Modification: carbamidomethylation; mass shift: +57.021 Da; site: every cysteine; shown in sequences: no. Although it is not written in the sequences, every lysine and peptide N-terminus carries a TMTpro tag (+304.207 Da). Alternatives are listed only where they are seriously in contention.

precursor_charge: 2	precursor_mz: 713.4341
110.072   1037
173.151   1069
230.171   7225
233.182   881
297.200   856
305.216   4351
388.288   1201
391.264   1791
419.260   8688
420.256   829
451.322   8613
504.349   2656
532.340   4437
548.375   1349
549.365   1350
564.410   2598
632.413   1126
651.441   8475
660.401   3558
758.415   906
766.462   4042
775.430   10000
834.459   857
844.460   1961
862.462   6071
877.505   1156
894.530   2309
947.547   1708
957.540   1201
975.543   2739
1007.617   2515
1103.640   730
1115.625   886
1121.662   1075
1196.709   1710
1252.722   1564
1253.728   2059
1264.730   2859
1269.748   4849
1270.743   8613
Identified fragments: 451.322 -> y1 +K; 564.410 -> y2 +I; 651.441 -> y3 +S; 766.462 -> y4 +D; 894.530 -> y5 +Q; 1007.617 -> y6 +L; 419.260 -> b1 +N; 532.340 -> b2 +L; 660.401 -> b3 +Q; 775.430 -> b4 +D; 862.462 -> b5 +S; 975.543 -> b6 +I; 877.505 -> y5-NH3; 758.415 -> b4-NH3; 844.460 -> b5-H2O; 957.540 -> b6-H2O; 391.264 -> a1; 504.349 -> a2; 632.413 -> a3; 947.547 -> a6; 305.216 -> tag ion
Suggested sequence: NLQDSIK
Certainty: 0.99
Competing matches: n/a
Modified residues: only the fixed ones
Chemical formula: C50[13C]14H110N12[15N]4O19
Intensity explained: 66%
Cleavages seen: 6 of 6
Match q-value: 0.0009
From protein: Microtubule-actin cross-linking factor 1, isoforms 1/2/3/4 (Macf1, Q9QXZ0)
Residues: 804-810
Measured neutral mass: 1424.854 Da

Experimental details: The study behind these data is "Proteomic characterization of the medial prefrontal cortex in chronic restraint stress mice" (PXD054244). The sample was taken from Mus musculus. Sample details: material: medial prefrontal cortex. The proteins were cleaved with trypsin. MS instrument: Orbitrap Fusion Lumos.